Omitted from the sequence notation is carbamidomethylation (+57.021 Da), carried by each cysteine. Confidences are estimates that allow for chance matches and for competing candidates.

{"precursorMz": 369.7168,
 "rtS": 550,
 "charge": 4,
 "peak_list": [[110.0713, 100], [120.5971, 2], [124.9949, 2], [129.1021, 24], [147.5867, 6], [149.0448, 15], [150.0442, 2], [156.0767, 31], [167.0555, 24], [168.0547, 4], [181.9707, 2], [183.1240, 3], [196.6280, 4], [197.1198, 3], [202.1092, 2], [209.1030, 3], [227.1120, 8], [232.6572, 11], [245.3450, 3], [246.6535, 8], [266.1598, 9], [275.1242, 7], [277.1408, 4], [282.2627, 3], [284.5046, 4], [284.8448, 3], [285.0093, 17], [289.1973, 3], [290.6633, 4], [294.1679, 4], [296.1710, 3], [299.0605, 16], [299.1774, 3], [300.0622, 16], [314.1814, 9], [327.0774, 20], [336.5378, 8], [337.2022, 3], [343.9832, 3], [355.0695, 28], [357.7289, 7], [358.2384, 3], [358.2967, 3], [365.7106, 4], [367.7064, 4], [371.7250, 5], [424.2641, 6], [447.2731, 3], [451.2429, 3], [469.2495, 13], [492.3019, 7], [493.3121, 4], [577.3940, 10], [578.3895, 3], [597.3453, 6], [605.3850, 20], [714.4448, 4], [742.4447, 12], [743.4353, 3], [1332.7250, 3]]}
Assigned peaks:
156.0767 → y1 +H
227.1120 → y2 +A
469.2495 → y5 +GGK
597.3453 → y6 +K
299.1774 → y6++
367.7064 → y7++ +H
294.1679 → b2 +HR
147.5867 → b2++
197.1198 → b3++ +V
492.3019 → b4 +V
246.6535 → b4++
605.3850 → b5 +I
742.4447 → b6 +H
371.7250 → b6++
336.5378 → b8+++ +HK
209.1030 → y2-H2O
290.6633 → y6-NH3++
277.1408 → b2-NH3
577.3940 → a5
714.4448 → a6
266.1598 → internal HK
275.1242 → internal HH
314.1814 → internal GGKA
110.0713 → H immonium
Match: HRVVIHHKGGKAH
Reliability: 99%
Elemental formula: C65H106N26O14 | Calculated monoisotopic mass: 1474.8382 Da | Precursor error: -0.1 ppm | Share of listed intensity explained: 52% | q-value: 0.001 | Source protein: Semenogelin-1 (SEMG1, P04279) | Neutral mass: 1474.838 Da | Residues whose order the peaks leave open: H1-R2, G9-K11

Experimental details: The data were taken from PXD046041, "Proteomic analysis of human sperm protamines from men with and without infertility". The sample derives from Homo sapiens. Proteolysis: chymotrypsin. Source instrument: Orbitrap Fusion Lumos.